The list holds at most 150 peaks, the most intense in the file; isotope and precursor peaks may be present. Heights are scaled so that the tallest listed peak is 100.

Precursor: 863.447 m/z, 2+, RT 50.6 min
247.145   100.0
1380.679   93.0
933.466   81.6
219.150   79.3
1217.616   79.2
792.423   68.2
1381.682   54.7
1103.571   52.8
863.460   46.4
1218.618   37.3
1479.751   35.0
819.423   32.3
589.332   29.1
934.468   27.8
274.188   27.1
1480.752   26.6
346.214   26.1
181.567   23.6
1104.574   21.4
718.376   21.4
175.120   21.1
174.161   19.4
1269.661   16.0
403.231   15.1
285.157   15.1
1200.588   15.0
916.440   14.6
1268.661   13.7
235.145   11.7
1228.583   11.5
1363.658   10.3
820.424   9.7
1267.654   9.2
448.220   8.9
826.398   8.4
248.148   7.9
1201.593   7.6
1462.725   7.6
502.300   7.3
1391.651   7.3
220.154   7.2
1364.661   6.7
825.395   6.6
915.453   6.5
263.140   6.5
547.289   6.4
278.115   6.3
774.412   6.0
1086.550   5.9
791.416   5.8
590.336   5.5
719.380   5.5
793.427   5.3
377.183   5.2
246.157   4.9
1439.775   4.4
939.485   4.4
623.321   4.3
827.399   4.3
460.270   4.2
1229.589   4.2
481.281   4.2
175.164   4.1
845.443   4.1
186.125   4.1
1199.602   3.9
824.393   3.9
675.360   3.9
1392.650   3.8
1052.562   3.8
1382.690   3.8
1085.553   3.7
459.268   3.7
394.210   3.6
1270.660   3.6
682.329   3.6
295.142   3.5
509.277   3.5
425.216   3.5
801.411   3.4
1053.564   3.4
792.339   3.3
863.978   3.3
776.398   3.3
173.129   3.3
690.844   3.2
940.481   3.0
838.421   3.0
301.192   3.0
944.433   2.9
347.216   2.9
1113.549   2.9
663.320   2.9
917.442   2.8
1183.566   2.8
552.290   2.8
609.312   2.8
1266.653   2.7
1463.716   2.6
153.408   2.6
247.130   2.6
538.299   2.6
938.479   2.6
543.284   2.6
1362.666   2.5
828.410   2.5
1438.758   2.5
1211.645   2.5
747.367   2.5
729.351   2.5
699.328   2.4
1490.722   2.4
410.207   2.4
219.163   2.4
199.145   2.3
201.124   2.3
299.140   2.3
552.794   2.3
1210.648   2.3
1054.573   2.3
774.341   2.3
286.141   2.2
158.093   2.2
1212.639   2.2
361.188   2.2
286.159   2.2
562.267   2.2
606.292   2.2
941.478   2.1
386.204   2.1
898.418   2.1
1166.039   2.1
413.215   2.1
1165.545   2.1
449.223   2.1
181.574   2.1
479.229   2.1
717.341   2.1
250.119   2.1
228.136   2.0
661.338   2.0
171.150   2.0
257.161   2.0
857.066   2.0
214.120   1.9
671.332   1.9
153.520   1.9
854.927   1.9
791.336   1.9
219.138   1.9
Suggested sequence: FVVYNK[+42.0106]NTESVEVR
Est. probability: 0.99
Next best: -
Elemental formula: C77H120N20O25; Monoisotopic mass: 1724.8733 Da; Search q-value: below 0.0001; From protein: Coatomer subunit alpha (COP1, P53622); Taxon: Saccharomyces cerevisiae; Order taken from the database: F1-V2
Assigned peaks:
158.093 y1-NH3
171.150 int. VV-CO
175.120 y1
199.145 int. VV
219.150 a2
220.154 a2+i
235.145 int. VY-CO
247.145 b2
248.148 b2+i
250.119 int. YN-CO
257.161 y2-NH3
263.140 int. VY
274.188 y2
278.115 int. YN
285.157 int. NK[+42.0106]
286.159 int. NK[+42.0106]+i
346.214 b3
347.216 b3+i
377.183 int. VYN
386.204 y3-NH3
403.231 y3
448.220 int. YNK[+42.0106]
449.223 int. YNK[+42.0106]+i
481.281 a4
502.300 y4
509.277 b4
543.284 y9-H2O²⁺
547.289 int. VYNK[+42.0106]
552.290 y9²⁺
552.794 y9²⁺+i
562.267 int. YNK[+42.0106]N
589.332 y5
590.336 y5+i
606.292 b5-NH3
609.312 y10²⁺
623.321 b5
682.329 y11-NH3²⁺
690.844 y11²⁺
718.376 y6
719.380 y6+i
776.398 b13²⁺
801.411 y7-H2O
819.423 y7
820.424 y7+i
854.927 parent-NH3²⁺
915.453 y8-H2O
916.440 y8-NH3
917.442 y8-NH3+i
933.466 y8
934.468 y8+i
1085.553 y9-H2O
1086.550 y9-NH3
1103.571 y9
1104.574 y9+i
1199.602 y10-H2O
1200.588 y10-NH3
1201.593 y10-NH3+i
1217.616 y10
1218.618 y10+i
1362.666 y11-H2O
1363.658 y11-NH3
1364.661 y11-NH3+i
1380.679 y11
1381.682 y11+i
1382.690 y11+2i
1462.725 y12-NH3
1463.716 y12-NH3+i
1479.751 y12
1480.752 y12+i

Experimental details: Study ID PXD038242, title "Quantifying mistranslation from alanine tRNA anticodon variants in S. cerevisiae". Species sampled: Saccharomyces cerevisiae. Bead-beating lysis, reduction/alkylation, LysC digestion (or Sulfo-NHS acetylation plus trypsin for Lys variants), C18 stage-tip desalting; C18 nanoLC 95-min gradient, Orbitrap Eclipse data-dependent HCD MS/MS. Sample conditions: material: cells; medium: medium lacking leucine and uracil. Digestion was done with trypsin. Instrument = Orbitrap Eclipse; fragmentation = HCD.